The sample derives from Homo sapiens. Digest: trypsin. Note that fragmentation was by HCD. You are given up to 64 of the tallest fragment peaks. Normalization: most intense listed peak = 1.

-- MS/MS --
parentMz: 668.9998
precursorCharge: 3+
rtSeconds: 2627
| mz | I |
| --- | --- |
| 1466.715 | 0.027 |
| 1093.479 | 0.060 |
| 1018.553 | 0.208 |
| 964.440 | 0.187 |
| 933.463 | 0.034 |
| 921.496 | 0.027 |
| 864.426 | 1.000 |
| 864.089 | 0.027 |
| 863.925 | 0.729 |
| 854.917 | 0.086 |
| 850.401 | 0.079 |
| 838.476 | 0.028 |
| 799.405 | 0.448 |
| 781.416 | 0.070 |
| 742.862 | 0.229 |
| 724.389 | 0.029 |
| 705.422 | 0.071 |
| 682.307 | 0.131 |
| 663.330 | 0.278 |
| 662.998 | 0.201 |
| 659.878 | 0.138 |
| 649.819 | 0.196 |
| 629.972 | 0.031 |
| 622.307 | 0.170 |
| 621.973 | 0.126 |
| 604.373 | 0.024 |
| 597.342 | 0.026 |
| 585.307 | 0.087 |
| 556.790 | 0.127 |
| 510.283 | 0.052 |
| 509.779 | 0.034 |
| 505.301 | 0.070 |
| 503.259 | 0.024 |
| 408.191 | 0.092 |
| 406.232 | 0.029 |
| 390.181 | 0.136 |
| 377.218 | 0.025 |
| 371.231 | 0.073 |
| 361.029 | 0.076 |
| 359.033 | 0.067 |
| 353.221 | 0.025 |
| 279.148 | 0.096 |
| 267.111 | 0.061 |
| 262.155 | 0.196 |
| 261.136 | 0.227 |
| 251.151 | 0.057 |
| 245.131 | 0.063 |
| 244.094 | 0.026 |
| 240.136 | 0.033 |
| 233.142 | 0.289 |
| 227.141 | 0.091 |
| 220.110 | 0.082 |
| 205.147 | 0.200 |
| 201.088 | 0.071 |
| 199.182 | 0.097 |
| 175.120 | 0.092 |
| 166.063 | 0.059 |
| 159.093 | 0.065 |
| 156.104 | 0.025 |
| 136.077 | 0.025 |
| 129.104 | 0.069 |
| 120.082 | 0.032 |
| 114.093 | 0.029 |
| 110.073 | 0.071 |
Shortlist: {"(+42.01)-VHELWGEWGQRPPESR": "confident"}
Modifications: acetylation on the N-terminus; Formula: C90H129N27O26; Calculated mass: 2003.9602 Da; Error: +8.7 ppm; Neutral mass: 2003.978 Da; Residues whose order the peaks leave open: G6-E7, W8-R11, P12-E14
Fragment ions:
* 175.120 = y1
* 262.155 = y2
* 585.307 = y5
* 556.790 = y9^2
* 649.819 = y11^2
* 742.862 = y12^2
* 799.405 = y13^2
* 863.925 = y14^2
* 621.973 = y15^3
* 279.148 = b2
* 408.191 = b3
* 1466.715 = y12-H2O
* 854.917 = y14-H2O^2
* 261.136 = b2-H2O
* 390.181 = b3-H2O
* 114.093 = a1
* 251.151 = a2
* 662.998 = precursor-H2O^3
* 663.330 = precursor-NH3^3
* 267.111 = int(HE)
* 110.073 = imm H
* 159.093 = imm W
* 622.307 = y15^3+i
* 864.426 = y14^2+i